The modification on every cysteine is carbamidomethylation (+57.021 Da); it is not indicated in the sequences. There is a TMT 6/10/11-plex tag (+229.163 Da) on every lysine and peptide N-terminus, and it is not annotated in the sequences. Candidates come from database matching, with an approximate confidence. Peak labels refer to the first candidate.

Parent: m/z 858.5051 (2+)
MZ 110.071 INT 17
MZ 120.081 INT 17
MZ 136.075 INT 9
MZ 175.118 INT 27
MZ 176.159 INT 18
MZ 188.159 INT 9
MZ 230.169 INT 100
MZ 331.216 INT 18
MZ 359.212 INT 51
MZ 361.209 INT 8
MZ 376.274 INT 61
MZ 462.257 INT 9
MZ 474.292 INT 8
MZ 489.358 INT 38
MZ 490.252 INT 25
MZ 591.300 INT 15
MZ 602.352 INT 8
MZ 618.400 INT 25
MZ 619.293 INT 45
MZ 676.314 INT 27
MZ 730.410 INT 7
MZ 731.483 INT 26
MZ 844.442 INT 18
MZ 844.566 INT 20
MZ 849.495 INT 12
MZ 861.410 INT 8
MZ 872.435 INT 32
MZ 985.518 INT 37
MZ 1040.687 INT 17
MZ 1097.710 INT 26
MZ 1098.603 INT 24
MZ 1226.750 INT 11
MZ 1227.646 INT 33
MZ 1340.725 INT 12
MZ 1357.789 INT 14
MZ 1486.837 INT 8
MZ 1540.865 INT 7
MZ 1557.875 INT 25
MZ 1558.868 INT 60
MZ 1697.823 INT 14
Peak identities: 376.274 = y1, 489.358 = y2, 618.400 = y3, 731.483 = y4, 844.566 = y5, 1040.687 = y7, 1097.710 = y8, 1226.750 = y9, 1357.789 = y10, 359.212 = b1, 490.252 = b2, 619.293 = b3, 676.314 = b4, 872.435 = b6, 985.518 = b7, 1098.603 = b8, 1227.646 = b9, 1340.725 = b10, 331.216 = a1, 462.257 = a2, 591.300 = a3, 844.442 = a6, 849.495 = parent-H2O++, 230.169 = whole tag
ID: EMEGPVLLEIK
Confidence in the match: secure, 99%
Close rivals: -
Calculated mass: 1714.9945 Da | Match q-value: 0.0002 | Protein: 2-hydroxyacyl-CoA lyase 2 (NEMVEDRAFT_v1g168076, A7S9N4) | Neutral mass: 1714.996 Da | Residues whose order the peaks leave open: P5-V6

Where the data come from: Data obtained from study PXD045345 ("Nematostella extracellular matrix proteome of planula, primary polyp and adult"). Sample source (organism): Nematostella vectensis. Recorded for this sample: material: decellularized mesoglea (extracellular matrix). Proteins were proteolysed with trypsin. Instrument: Q Exactive.